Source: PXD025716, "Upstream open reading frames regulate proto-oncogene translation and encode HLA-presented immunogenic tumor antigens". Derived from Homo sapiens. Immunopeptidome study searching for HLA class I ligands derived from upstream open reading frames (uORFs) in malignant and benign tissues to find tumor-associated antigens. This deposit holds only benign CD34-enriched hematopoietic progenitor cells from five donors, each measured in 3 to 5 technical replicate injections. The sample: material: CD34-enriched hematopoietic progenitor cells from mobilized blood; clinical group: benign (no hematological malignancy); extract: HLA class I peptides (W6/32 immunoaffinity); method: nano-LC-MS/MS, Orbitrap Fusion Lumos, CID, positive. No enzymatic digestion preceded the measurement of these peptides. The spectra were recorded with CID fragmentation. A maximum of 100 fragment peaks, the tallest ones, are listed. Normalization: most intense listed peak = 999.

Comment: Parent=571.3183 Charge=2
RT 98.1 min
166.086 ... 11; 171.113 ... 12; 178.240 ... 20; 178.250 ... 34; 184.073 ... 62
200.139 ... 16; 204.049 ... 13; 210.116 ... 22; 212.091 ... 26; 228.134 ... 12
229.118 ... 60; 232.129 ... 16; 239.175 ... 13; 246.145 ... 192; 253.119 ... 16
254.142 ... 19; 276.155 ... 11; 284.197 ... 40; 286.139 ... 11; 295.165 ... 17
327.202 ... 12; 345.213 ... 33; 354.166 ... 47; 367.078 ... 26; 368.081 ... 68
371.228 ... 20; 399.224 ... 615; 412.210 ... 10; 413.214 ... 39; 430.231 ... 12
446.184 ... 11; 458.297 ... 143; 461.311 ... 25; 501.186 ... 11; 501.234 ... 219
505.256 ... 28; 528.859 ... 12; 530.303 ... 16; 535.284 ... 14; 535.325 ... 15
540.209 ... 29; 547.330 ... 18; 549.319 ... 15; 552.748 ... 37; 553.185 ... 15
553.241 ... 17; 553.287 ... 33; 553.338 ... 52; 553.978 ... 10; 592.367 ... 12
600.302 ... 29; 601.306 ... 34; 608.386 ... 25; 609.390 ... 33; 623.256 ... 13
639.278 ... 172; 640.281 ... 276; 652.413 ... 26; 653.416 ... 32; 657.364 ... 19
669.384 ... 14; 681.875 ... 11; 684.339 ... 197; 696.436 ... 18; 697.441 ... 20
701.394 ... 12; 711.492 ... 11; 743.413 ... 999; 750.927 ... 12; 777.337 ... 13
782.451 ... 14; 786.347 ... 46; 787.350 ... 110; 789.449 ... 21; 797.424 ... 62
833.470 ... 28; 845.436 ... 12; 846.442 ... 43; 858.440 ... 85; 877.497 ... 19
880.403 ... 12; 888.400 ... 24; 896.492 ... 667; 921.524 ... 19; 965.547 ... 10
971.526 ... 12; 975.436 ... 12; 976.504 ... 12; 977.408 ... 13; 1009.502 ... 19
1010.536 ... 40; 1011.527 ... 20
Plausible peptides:
* GLLDPGMLVNI (99%)
Protein match: Nuclear receptor subfamily 2 group C member 2 (NR2C2, P49116)
Residues: 238-248
Protein's organism: Homo sapiens
Neutral mass: 1140.622 Da
Fragment assignments: [(171.11, "b(2)"), (228.13, "y(2)-H2O"), (229.12, "y(2)-NH3"), (246.15, "y(2)"), (284.20, "b(3)"), (327.20, "y(3)-H2O"), (345.21, "y(3)"), (371.23, "a(4)"), (399.22, "b(4)"), (458.30, "y(4)"), (535.28, "b(6)-H2O"), (684.34, "b(7)"), (743.41, "y(7)"), (797.42, "b(8)"), (858.44, "y(8)"), (896.49, "b(9)"), (971.53, "y(9)"), (1010.54, "b(10)")]
Apparently also in the isolation window: DYNFVFTSF (2+, m/z 570.26): y(1) 166.09, y(2) 253.12, y(3) 354.17, y(4) 501.23, b(4) 540.21, y(5) 600.30, b(5) 639.28, b(6) 786.35